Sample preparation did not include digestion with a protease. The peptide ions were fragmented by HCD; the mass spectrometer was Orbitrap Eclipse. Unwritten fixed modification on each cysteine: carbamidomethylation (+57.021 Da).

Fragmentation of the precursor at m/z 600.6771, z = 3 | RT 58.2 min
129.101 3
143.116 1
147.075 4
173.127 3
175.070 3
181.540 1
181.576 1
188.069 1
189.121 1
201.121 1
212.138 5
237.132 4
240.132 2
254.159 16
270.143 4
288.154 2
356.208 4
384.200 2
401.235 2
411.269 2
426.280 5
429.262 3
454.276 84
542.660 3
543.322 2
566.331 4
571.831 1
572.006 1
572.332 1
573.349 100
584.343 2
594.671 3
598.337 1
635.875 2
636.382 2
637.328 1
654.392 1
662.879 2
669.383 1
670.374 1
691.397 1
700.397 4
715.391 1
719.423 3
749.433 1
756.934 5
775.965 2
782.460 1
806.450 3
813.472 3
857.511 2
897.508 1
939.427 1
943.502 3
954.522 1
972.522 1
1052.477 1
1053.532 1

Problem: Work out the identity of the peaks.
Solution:
189.121	y2 +LG
857.511	y10
429.262	y10^2
972.522	y11 +D
543.322	y12^2 +L
571.831	y13^2 +G
635.875	y14^2 +K
700.397	y15^2 +E
756.934	y16^2 +L
813.472	y17^2 +L
175.070	b2 +SS
288.154	b3 +L
401.235	b4 +L
715.391	b7 +EKG
943.502	b9 +LD
749.433	b15^2
806.450	b17^2 +GG
584.343	y7-17
954.522	y11-18
691.397	y15-18^2
270.143	b3-18
1053.532	b11-18
147.075	a2
594.671	precursor-18^3
572.332	y13^2+i
636.382	y14^2+i

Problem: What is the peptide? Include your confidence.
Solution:
* SSLLEKGLDGAKKAVGGLG [99%]

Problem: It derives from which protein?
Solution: Dermcidin (DCD, P81605), residues 63 to 81.

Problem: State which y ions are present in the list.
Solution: y2, y10, y11, y12, y13, y14, y15, y16 and y17.

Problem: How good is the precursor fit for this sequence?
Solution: The m/z calculates to 600.6790, so the error is -3.2 ppm.